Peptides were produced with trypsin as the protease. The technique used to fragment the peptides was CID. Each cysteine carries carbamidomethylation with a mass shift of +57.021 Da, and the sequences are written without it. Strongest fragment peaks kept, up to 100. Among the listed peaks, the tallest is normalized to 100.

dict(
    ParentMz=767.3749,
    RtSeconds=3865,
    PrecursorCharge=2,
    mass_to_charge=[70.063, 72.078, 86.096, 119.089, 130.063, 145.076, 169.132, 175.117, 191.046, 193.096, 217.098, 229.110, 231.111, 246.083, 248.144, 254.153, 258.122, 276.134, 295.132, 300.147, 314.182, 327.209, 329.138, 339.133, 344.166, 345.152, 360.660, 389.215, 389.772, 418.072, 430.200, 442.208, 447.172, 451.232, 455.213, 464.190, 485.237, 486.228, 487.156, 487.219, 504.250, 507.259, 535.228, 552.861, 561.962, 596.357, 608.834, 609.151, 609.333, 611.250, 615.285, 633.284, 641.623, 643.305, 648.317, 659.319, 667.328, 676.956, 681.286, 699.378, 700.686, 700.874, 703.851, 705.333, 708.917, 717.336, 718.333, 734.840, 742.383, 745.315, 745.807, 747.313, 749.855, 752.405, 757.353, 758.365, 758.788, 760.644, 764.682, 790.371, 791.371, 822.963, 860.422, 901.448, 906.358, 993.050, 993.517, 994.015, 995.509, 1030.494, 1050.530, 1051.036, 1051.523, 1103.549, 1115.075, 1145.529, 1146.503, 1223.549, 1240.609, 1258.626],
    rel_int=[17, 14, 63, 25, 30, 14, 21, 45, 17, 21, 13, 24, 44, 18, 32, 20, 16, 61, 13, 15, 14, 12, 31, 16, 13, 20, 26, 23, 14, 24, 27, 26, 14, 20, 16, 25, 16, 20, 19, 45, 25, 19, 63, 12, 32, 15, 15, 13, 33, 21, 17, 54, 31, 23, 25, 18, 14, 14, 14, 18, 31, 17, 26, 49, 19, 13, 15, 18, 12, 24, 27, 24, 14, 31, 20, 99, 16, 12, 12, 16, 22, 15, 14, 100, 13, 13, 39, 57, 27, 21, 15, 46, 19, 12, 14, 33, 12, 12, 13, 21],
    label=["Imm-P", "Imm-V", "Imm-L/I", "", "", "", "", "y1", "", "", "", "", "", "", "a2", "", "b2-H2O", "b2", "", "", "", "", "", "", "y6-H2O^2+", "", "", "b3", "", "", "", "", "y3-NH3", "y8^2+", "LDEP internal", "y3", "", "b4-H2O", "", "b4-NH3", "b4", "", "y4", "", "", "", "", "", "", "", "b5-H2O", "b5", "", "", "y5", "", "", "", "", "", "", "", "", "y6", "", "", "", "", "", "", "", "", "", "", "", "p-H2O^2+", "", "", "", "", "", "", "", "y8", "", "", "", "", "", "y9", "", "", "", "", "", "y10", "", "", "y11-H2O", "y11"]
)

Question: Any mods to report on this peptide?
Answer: No modification to report.

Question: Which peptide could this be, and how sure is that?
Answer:
1) QFLDEPVGIAECR	99%

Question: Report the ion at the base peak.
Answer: m/z 901.448 is assigned as y8, that is, the last 8 residues (PVGIAECR), charge 1+.